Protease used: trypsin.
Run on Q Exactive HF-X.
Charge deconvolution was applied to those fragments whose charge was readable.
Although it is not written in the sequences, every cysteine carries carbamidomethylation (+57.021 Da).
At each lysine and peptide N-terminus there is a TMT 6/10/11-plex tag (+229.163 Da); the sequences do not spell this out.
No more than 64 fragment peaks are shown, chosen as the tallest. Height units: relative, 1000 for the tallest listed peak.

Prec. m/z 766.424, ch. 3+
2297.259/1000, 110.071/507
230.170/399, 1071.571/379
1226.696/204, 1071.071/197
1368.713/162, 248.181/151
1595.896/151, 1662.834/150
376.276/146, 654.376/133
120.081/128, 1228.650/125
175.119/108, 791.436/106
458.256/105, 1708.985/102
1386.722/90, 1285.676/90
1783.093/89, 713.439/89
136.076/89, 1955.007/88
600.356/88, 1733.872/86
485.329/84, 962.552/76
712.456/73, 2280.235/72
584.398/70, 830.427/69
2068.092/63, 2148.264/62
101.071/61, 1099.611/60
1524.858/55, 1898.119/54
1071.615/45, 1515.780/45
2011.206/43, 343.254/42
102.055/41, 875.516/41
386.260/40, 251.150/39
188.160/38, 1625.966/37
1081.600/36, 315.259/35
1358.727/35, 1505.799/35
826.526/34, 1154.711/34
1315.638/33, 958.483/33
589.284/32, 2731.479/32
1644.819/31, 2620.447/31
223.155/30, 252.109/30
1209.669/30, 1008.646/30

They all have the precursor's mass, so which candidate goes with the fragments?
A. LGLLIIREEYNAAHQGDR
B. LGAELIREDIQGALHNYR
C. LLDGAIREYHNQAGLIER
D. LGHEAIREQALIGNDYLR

B.

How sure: confident
Matched peaks:
| m/z | ion |
|---|---|
| 101.071 | immonium Q |
| 102.055 | immonium E |
| 110.071 | immonium H |
| 136.076 | immonium Y |
| 175.119 | y(1) |
| 230.170 | cleaved tag |
| 315.259 | a(1) |
| 343.254 | b(1) |
| 589.284 | y(4) |
| 600.356 | b(4) |
| 713.439 | b(5) |
| 826.526 | b(6) |
| 830.427 | y(7) |
| 958.483 | y(8) |
| 1071.571 | y(9) |
| 1209.669 | b(9)-NH3 |
| 1226.696 | b(9) |
| 1315.638 | y(11) |
| 1524.858 | b(12) |
| 1595.896 | b(13) |
| 1708.985 | b(14) |
| 1955.007 | y(17) |
| 2297.259 | prec |